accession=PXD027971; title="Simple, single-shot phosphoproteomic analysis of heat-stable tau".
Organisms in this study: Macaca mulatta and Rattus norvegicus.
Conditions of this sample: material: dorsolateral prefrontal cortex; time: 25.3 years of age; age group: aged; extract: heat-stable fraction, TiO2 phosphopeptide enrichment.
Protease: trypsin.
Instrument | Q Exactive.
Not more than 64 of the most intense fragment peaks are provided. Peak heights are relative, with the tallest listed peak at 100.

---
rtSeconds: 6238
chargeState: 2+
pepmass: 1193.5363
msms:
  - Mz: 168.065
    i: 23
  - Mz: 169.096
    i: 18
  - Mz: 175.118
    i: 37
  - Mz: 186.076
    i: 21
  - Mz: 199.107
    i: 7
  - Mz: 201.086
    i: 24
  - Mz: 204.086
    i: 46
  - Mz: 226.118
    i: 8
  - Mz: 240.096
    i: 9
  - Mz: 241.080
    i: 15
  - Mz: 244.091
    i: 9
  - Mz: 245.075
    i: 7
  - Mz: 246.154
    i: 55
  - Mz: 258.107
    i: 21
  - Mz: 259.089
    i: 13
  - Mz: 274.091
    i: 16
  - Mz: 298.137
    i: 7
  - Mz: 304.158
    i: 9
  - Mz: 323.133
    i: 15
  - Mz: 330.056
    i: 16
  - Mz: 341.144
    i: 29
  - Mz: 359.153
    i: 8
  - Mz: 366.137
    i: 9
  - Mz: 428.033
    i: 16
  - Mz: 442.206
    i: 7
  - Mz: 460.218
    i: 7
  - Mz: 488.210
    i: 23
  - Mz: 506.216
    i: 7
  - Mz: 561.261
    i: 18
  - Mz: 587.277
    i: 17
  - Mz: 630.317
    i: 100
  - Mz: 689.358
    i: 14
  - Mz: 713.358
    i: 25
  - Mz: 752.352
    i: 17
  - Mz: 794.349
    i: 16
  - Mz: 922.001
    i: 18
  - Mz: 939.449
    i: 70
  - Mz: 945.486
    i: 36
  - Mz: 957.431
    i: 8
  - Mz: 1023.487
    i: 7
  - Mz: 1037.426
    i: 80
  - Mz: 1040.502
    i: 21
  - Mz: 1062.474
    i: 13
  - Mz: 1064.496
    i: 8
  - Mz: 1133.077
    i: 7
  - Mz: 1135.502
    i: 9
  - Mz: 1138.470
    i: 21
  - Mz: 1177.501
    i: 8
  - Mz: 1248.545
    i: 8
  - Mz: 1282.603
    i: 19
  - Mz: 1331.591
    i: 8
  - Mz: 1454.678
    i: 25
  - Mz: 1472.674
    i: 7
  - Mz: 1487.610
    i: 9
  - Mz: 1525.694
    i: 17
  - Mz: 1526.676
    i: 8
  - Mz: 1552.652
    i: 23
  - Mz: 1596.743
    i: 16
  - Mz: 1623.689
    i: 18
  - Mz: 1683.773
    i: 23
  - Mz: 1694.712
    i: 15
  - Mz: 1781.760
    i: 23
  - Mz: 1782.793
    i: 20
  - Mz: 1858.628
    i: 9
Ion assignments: y1 (175.118); y2 (304.158); y5 (630.317); y8 (1037.426); y9 (1138.470); y13 (1552.652); y14 (1623.689); y15 (1694.712); y16 (1781.760); b2 (258.107); b3 (359.153); b4 (506.216); y6-H3PO4 (713.358); y8-H3PO4 (939.449); y9-H3PO4 (1040.502); y11-H3PO4 (1282.603); y13-H3PO4 (1454.678); y14-H3PO4 (1525.694); y15-H3PO4 (1596.743); y16-H3PO4 (1683.773); b2-H2O (240.096); b2-NH3 (241.080); b3-H2O (341.144); b4-H2O (488.210); b5-H2O (587.277); b13-H2O (1331.591); int. TP (199.107); int. AGD (244.091); int. DE (245.075)
Match: EQTFVSAAGDELTPET(+79.97)PTQER
Probability correct: 0.90
PTMs: phosphorylation on T16; Theoretical neutral mass: 2385.0373 Da; Precursor mass error: +8.7 ppm; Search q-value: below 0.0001; Neutral mass: 2385.058 Da